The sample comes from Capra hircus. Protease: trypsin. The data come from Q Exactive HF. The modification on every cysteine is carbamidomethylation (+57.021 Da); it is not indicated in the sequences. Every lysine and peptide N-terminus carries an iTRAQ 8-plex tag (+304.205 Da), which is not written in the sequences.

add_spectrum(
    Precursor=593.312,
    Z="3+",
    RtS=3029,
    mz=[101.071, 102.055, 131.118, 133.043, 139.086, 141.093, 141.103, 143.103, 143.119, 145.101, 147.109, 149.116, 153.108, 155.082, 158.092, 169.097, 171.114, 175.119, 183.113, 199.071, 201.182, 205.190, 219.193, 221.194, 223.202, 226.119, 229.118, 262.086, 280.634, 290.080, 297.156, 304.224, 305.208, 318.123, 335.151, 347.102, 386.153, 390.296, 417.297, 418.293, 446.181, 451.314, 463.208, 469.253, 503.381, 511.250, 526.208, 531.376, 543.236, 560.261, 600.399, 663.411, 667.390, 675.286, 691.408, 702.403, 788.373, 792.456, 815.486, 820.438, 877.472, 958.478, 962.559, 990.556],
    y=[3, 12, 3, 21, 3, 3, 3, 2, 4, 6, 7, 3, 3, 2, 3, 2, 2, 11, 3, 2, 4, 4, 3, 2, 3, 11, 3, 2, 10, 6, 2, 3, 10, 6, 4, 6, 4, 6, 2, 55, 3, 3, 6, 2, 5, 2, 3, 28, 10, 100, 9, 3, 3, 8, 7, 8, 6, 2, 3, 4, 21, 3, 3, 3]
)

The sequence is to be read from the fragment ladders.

The precursor appears at m/z 593.312 with charge 3+; its neutral mass is 1776.914 Da.

From a start of water plus a proton (19.018), the y ions read from the C-terminal end:
y1 175.119: +156.101 = R
y2 335.151: +160.032 = C(+57.02)
y3 463.208: +128.057 = Q
y4 560.261: +97.053 = P
y5 675.286: +115.025 = D
y6 788.373: +113.087 = L/I
y8 958.478: +170.105 = a gap that fits A + V, or G + L/I (order open)
Remainder from the last y ion to MH+: 819.44 = residues left unassigned

Take a proton (1.007) as the start and read the b series from the N-terminus:
b1 418.293: +417.286 = L/I with the terminal +304.21
b2 531.376: +113.083 = L/I
b3 691.408: +160.032 = C(+57.02)
b? 877.472: +186.064 = a gap that fits W, or A + D, or E + G (order open)
b? 990.556: +113.084 = L/I

b 691.408 plus y 958.478 differs from the neutral mass plus two protons by 129.04 = E
b 877.472 plus y 958.478 differs from the neutral mass plus two protons by 57.02 = G

The match is LLCEGLLDPQCR (calculated mass 1776.917 Da). Caveat: nothing in these steps tells L from I.

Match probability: 99%
Annotated peaks:
Imm-Q 101.07
Imm-E 102.06
Imm-C(cam) 133.04
internal GL-CO 143.12
y1-NH3 158.09
internal GL 171.11
y1 175.12
internal PQ 226.12
internal LD 229.12
internal CE-CO 262.09
y4 2+ 280.63
internal CE 290.08
y2-NH3 318.12
y2 335.15
internal CEG 347.10
a1 390.30
b1 418.29
y3-NH3 446.18
y3 463.21
a2 503.38
b2 531.38
y4-NH3 543.24
y4 560.26
a3 663.41
y5 675.29
b3 691.41
y6 788.37
b5 877.47
y8 958.48
a6 962.56
b6 990.56